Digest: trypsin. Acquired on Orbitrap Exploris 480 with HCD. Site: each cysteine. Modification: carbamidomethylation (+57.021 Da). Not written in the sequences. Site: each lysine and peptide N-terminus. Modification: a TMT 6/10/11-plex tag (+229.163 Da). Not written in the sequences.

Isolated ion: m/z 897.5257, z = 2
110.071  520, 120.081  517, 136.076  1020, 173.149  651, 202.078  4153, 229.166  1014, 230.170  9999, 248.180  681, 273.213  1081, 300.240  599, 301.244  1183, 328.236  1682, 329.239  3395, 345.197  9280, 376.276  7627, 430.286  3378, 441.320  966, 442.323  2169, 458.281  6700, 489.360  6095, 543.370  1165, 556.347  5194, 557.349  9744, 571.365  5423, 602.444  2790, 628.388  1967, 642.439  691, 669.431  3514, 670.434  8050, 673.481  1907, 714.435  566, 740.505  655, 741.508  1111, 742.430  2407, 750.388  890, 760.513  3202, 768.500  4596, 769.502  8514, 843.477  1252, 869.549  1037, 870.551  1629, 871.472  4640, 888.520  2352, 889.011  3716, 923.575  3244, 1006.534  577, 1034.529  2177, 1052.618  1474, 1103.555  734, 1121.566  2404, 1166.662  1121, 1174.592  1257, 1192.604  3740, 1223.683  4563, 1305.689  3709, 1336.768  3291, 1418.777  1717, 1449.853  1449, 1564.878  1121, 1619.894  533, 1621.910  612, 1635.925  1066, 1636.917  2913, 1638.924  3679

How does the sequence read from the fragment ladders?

Precursor (2+) at m/z 897.5257: neutral mass 1793.037 Da.

y-ion series, C-terminus onward, starting at 19.018 (water plus a proton):
y1 376.276: +357.258 = K(+229.16)
y2 489.360: +113.084 = L/I
y3 602.444: +113.084 = L/I
y4 673.481: +71.037 = A
y5 760.513: +87.032 = S
y6 923.575: +163.062 = Y
y7 1052.618: +129.043 = E
y8 1166.662: +114.044 = N
y9 1223.683: +57.021 = G
y10 1336.768: +113.085 = L/I
y11 1449.853: +113.085 = L/I
The gap from the last y ion to the whole peptide (MH+) is 344.19, which corresponds to D with the terminal +229.16

Reading the b ions from the N-terminus, with a proton (1.007) as the start:
b1 345.197: +344.190 = D with the terminal +229.16
b2 458.281: +113.084 = L/I
b3 571.365: +113.084 = L/I
b4 628.388: +57.023 = G
b5 742.430: +114.042 = N
b6 871.472: +129.042 = E
b7 1034.529: +163.057 = Y
b8 1121.566: +87.037 = S
b9 1192.604: +71.038 = A
b10 1305.689: +113.085 = L/I
b11 1418.777: +113.088 = L/I
Beyond the last b ion, up to the whole peptide (MH+, less water): 357.26 = K(+229.16)

The peptide that matches is DILGNEYSAILK, with a calculated mass of 1793.034 Da. The masses do not tell L from I, so that choice is not read from the ladders.

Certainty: 0.99
Ion assignments:
136.076	Y immonium
230.170	cleaved tag
345.197	b1
376.276	y1
430.286	a2
458.281	b2
489.360	y2
543.370	a3
571.365	b3
602.444	y3
628.388	b4
673.481	y4
714.435	a5
742.430	b5
760.513	y5
843.477	a6
871.472	b6
888.520	p-H2O²⁺
889.011	p-NH3²⁺
923.575	y6
1006.534	a7
1034.529	b7
1052.618	y7
1103.555	b8-H2O
1121.566	b8
1166.662	y8
1174.592	b9-H2O
1192.604	b9
1223.683	y9
1305.689	b10
1336.768	y10
1418.777	b11
1449.853	y11